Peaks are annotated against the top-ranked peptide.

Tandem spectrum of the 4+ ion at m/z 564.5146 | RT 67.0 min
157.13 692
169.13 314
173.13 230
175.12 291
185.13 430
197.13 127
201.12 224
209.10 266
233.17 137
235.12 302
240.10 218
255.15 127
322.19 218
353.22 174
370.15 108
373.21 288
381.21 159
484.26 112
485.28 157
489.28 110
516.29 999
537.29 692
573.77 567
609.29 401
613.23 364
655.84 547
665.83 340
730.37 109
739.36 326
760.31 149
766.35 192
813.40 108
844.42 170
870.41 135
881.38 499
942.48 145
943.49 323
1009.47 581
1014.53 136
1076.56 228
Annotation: 175.12 = y1; 322.19 = y2; 766.35 = y5; 881.38 = y6; 1009.47 = y7; 573.77 = y8^2; 609.29 = y9^2; 665.83 = y10^2; 739.36 = y11^2; 870.41 = y13^2; 240.10 = b2-NH3; 370.15 = b3-H2O; 613.23 = b5-H2O; 760.31 = b6-H2O
Suggested sequence: QQMQDFFLAHKDEEWFR [99%]
Chemical formula: C103H143N27O29S
Calculated monoisotopic mass: 2254.0266 Da
Error: +1.2 ppm
Intensity explained: 38%
Protein: Serrate RNA effector molecule homolog (Srrt, Q99MR6)
Organism: Mus musculus
Observed mass: 2254.029 Da
Order not shown by the fragments: Q1-Q4, D5-F6, E13-W15

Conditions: Sample species: Mus musculus. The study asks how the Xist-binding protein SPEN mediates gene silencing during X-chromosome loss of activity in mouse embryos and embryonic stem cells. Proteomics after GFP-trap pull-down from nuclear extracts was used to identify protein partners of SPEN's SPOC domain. Sample details: material: nuclear extract; extract: GFP-trap immunoprecipitate. Protein cleavage by trypsin. The mass spectrometer used was Q Exactive HF-X, with HCD as the fragmentation method.